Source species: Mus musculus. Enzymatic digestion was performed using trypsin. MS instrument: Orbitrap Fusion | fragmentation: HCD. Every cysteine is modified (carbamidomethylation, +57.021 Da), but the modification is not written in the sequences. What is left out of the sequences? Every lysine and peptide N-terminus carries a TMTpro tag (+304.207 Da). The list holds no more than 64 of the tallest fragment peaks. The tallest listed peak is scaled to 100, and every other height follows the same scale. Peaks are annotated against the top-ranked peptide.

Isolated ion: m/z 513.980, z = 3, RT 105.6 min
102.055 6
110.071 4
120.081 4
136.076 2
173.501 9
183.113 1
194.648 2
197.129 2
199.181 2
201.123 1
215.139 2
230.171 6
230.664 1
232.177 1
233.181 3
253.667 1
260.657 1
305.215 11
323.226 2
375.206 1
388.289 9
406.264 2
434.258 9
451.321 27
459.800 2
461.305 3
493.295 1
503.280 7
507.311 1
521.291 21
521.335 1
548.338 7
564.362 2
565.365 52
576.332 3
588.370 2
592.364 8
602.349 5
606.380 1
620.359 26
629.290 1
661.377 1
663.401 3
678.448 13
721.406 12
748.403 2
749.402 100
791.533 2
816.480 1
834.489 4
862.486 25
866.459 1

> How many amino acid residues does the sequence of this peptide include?
Residue count: 8.

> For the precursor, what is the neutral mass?
First m/z − 1.00728, then × 3: 1538.918 Da.

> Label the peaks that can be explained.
[(451.321, "y1"), (565.365, "y2"), (678.448, "y3"), (791.533, "y4"), (434.258, "b1"), (521.291, "b2"), (620.359, "b3"), (749.402, "b4"), (862.486, "b5"), (548.338, "y2-17"), (503.280, "b2-18"), (602.349, "b3-18"), (406.264, "a1"), (493.295, "a2"), (592.364, "a3"), (721.406, "a4"), (834.489, "a5"), (102.055, "E immonium"), (305.215, "intact tag")]

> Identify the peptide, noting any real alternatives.
ESVEIINK [high, 99%]